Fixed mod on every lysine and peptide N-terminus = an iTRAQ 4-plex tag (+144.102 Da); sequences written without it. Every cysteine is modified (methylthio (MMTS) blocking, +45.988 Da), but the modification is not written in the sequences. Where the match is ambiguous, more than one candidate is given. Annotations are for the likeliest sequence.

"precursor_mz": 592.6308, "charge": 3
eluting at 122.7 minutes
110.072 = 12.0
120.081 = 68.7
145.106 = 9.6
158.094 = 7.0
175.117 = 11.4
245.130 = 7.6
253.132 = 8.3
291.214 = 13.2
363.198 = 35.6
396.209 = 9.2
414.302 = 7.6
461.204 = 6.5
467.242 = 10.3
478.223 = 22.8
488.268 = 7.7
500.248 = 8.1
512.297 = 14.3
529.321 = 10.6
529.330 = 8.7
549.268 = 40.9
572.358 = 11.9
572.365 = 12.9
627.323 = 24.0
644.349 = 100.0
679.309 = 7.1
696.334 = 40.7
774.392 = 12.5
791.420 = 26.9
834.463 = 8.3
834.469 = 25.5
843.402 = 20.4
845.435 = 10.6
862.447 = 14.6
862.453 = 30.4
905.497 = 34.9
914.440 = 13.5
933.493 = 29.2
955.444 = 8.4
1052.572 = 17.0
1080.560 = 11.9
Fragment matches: 120.081 immonium F, 158.094 y1-NH3, 175.117 y1, 363.198 y3, 396.209 b5²⁺, 414.302 b2, 461.204 y4-NH3, 467.242 b7²⁺, 478.223 y4, 512.297 b3-NH3, 529.321 b3, 549.268 y5, 627.323 b4-NH3, 644.349 b4, 679.309 y6-NH3, 696.334 y6, 774.392 b5-NH3, 791.420 b5, 834.463 a6, 843.402 y7, 845.435 b6-NH3, 862.453 b6, 905.497 a7, 914.440 y8, 933.493 b7, 1052.572 a8, 1080.560 b8
Ranking:
1. LRDDFAAFFADTSR (0.99)
PTMs: only the fixed ones | Chemical formula: C77[13C]3H118N21[15N]O24 | Monoisotopic mass: 1774.8760 Da | Precursor mass error: -3.1 ppm | Explained intensity: 81% | Bond coverage: 11 of 13 | Source protein: Phosphoribosylformylglycinamidine synthase (purL, A0A2W1KFP2) | Residues: 1109-1122 | Measured neutral mass: 1774.871 Da | Order not shown by the fragments: L1-R2, T12-S13

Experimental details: Sampled organism(s): Acidithiobacillus ferrooxidans ATCC 53993. The sample: strain: ATCC 53993; material: cells; itraq mix: control (114), adapted to 100 mM CdSO4 (115), 60 min shock in 75 mM CdSO4 (116). Digestion: trypsin. Spectra from TripleTOF 5600.